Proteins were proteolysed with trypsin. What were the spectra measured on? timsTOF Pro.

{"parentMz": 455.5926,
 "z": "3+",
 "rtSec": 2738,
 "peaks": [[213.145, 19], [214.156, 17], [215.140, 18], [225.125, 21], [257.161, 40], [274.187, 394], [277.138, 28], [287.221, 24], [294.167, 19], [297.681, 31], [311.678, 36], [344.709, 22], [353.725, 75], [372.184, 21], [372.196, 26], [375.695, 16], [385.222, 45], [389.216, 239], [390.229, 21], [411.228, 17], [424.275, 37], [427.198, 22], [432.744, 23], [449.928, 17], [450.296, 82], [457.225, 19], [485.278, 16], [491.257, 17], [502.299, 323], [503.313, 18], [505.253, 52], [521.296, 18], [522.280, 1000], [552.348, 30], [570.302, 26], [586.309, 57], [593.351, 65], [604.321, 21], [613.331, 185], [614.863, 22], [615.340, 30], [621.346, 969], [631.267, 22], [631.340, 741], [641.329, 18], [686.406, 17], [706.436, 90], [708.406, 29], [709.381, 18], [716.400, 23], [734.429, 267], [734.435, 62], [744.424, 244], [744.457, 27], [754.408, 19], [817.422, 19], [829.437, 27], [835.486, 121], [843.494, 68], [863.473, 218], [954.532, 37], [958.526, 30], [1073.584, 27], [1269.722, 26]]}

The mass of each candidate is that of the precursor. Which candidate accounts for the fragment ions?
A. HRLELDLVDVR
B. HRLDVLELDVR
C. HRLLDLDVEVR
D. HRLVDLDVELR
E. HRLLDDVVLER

B
The b and y ion matches total 5 for A, 12 for B, 5 for C, 6 for D and 3 for E.

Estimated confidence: 99%
Assignments:
* 257.161 = y2-NH3
* 274.187 = y2
* 277.138 = b2-NH3
* 294.167 = b2
* 372.184 = y3-NH3
* 385.222 = internal RLD
* 389.216 = y3
* 390.229 = b3-NH3
* 457.225 = internal DVLE
* 502.299 = y4
* 505.253 = b4-NH3
* 522.280 = b4
* 593.351 = a5
* 604.321 = b5-NH3
* 613.331 = y5-H2O
* 621.346 = b5
* 631.340 = y5
* 706.436 = a6
* 734.429 = b6
* 744.424 = y6
* 843.494 = y7
* 863.473 = b7
* 958.526 = y8
* 1073.584 = b9-H2O